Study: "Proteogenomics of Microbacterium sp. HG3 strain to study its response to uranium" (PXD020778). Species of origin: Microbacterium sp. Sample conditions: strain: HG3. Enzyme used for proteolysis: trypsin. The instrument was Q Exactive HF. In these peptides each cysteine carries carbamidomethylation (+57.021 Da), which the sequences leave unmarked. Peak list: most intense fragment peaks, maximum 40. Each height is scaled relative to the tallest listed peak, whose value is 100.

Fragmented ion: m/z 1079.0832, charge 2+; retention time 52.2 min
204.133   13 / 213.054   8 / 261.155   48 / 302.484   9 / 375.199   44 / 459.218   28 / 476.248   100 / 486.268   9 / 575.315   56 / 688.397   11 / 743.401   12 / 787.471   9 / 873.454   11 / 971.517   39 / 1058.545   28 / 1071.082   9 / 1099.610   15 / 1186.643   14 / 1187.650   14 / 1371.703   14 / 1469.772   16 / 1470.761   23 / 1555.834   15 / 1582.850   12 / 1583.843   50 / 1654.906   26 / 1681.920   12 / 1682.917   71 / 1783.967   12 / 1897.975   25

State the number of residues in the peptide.
Residues: 21.

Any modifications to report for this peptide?
Modifications to report: none.

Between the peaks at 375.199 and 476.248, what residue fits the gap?
Taking the difference yields 101.049, in agreement with threonine (T), residue mass 101.048.

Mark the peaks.
ion	m/z
y2 +GK	204.133
y3 +G	261.155
y4 +N	375.199
y5 +T	476.248
y6 +V	575.315
y7 +I	688.397
y8 +V	787.471
y11 +PSQ	1099.610
y12 +S	1186.643
b4	486.268
b7 +SGL	743.401
b9 +EV	971.517
b10 +S	1058.545
b14	1469.772
b15 +I	1582.850
b16 +V	1681.920
y5-NH3	459.218
y12 13C	1187.650

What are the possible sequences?
1) TLRDSGLEVSPSQVIVTNGGK, probability 0.99

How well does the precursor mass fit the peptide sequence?
Error in ppm: +3.8 (calculated m/z 1079.0791).

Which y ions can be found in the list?
y2, y3, y4, y5, y6, y7, y8, y11 and y12.